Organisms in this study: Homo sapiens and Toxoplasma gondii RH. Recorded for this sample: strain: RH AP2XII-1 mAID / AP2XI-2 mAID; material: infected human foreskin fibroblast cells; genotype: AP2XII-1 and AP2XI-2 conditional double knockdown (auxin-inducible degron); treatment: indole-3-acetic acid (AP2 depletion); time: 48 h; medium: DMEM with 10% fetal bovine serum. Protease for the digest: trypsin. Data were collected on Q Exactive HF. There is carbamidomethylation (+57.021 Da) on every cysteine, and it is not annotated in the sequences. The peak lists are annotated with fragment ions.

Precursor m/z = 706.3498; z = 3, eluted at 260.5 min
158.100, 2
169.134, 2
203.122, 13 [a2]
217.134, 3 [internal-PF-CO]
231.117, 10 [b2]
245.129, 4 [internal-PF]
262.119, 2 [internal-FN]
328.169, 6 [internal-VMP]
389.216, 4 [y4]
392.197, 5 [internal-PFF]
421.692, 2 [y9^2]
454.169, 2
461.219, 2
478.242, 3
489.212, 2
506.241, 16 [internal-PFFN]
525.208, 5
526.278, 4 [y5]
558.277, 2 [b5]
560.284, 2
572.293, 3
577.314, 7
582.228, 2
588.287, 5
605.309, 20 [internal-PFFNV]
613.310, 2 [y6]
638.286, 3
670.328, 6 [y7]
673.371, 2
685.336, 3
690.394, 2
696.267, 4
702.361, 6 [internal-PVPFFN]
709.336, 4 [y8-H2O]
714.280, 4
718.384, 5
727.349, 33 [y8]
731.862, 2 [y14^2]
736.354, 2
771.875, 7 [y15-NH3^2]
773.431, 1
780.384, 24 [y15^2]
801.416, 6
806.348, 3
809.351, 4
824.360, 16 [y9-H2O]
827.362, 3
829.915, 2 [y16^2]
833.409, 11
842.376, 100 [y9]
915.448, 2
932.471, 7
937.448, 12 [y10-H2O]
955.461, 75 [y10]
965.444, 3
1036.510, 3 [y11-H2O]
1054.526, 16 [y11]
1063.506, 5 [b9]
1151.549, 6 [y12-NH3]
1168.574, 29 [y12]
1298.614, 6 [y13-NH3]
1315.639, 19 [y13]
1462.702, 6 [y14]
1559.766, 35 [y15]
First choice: MVMPVPFFNVIN(+0.98)GGSHAGNK (99%)
Elemental formula: C95H145N25O26S2
Calculated monoisotopic mass: 2116.0234 Da
Explained intensity: 83%
Bond coverage: 14 of 19
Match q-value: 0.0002
From protein: Enolase 2 (ENO2, Q9BPL7)
Protein positions: 150-169
Organism: Toxoplasma gondii
Order not shown by the fragments: M1-V2, M3-P4, A17-K20